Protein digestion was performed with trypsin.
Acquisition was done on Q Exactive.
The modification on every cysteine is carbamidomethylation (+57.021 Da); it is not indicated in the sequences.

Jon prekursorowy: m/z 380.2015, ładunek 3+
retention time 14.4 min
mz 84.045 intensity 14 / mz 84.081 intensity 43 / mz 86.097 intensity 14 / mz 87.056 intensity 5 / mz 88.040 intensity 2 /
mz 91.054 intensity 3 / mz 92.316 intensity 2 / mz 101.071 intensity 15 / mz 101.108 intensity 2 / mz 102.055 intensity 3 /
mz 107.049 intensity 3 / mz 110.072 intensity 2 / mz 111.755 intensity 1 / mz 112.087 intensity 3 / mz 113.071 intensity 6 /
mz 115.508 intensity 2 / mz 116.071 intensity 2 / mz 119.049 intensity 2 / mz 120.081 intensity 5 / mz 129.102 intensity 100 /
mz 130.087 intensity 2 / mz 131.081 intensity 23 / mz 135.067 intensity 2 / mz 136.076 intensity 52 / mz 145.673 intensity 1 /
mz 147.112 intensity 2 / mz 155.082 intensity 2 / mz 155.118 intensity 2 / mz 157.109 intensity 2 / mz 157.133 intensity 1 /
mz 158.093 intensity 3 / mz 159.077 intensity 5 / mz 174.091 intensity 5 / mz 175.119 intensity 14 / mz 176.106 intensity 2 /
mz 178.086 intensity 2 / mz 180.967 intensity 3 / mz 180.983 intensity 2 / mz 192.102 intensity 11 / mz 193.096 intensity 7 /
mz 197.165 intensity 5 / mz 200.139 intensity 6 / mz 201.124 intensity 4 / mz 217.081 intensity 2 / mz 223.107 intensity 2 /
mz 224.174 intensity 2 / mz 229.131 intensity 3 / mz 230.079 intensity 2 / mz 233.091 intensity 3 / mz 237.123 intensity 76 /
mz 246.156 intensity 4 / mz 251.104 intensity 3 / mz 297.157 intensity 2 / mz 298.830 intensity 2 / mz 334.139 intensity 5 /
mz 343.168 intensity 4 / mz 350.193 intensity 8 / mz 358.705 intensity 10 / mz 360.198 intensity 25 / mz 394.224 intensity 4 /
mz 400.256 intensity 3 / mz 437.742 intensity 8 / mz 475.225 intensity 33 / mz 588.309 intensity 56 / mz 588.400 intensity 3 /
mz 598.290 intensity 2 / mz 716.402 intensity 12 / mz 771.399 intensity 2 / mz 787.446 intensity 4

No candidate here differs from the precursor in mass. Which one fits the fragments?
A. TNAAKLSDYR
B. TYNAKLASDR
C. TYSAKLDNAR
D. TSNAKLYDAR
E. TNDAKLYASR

TYSAKLDNAR, listed as C.

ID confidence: 99%
Fragment ions: 237.123 = a2 | 588.309 = y5 | 136.076 = immonium Y | 84.081 = immonium K-NH3 | 475.225 = y4 | 360.198 = y3 | 131.081 = internal SA-CO | 175.119 = y1 | 86.097 = immonium L/I | 716.402 = y6 | 358.705 = y6(2+) | 350.193 = y6-NH3(2+) | 437.742 = y8(2+) | 200.139 = internal AK | 159.077 = internal SA | 87.056 = immonium N | 334.139 = b3-H2O | 246.156 = y2 | 394.224 = y7(2+) | 343.168 = y3-NH3 | 787.446 = y7 | 229.131 = y2-NH3 | 112.087 = immonium R-NH3 | 400.256 = internal SAKL | 251.104 = internal YS | 158.093 = y1-NH3 | 233.091 = internal YS-H2O | 223.107 = internal YS-CO | 88.040 = immonium D | 157.109 = y1-H2O | 101.108 = immonium K | 230.079 = internal DN